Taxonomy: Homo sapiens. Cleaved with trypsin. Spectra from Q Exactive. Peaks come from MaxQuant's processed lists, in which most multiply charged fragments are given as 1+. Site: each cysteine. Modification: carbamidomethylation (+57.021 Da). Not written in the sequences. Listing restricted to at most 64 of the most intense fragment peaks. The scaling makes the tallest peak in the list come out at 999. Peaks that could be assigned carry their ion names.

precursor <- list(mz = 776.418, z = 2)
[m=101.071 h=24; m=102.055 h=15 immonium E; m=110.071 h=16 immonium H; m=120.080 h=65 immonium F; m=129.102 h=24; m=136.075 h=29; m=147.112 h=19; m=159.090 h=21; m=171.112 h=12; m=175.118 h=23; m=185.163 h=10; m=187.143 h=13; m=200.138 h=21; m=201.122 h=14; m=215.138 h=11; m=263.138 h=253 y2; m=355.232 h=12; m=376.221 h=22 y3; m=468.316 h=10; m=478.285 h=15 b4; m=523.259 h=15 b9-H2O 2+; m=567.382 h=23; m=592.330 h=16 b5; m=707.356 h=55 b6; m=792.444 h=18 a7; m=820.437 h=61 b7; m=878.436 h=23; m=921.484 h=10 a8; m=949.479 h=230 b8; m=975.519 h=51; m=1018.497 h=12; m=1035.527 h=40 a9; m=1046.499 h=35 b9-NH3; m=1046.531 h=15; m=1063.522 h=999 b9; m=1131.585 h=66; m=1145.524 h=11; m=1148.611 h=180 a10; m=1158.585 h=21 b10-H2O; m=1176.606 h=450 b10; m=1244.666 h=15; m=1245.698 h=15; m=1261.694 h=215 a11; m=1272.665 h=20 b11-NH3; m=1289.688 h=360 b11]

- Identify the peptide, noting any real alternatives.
  RAHLNDLENIIPF (99%)

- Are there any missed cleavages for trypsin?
  Missed cleavages: 1; C-terminal to R1.

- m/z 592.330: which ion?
  The peak at m/z 592.330 is the ion b5, which here means the first 5 residues (RAHLN), charge 1+.